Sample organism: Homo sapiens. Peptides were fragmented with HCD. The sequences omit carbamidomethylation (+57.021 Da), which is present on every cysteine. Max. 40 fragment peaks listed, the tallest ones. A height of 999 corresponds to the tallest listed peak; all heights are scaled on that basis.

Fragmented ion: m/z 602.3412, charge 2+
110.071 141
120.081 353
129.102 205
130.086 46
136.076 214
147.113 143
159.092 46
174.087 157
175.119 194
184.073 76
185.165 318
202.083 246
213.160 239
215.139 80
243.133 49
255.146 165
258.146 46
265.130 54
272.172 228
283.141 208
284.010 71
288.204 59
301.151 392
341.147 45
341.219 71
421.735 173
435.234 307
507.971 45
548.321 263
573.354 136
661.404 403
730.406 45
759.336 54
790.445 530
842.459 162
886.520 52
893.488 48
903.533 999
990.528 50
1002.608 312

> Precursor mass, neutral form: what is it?
1202.668 Da, i.e. (m/z − 1.00728) × 2.

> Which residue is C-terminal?
Arginine, i.e. R.

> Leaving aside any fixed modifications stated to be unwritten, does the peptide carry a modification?
No, none to report.

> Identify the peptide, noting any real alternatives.
NSVLEILYPR (99%)

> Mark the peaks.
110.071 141 unassigned
120.081 353 unassigned
129.102 205 unassigned
130.086 46 unassigned
136.076 214 Y immonium
147.113 143 unassigned
159.092 46 unassigned
174.087 157 a2+
175.119 194 y1+
184.073 76 b2-H2O+
185.165 318 internal-VL-CO
202.083 246 b2+
213.160 239 internal-VL
215.139 80 internal-LE-CO
243.133 49 internal-LE
255.146 165 y2-NH3+
258.146 46 unassigned
265.130 54 unassigned
272.172 228 y2+
283.141 208 b3-H2O+
284.010 71 unassigned
288.204 59 unassigned
301.151 392 b3+
341.147 45 unassigned
341.219 71 unassigned
421.735 173 unassigned
435.234 307 y3+
507.971 45 unassigned
548.321 263 y4+
573.354 136 unassigned
661.404 403 y5+
730.406 45 unassigned
759.336 54 unassigned
790.445 530 y6+
842.459 162 unassigned
886.520 52 unassigned
893.488 48 unassigned
903.533 999 y7+
990.528 50 unassigned
1002.608 312 y8+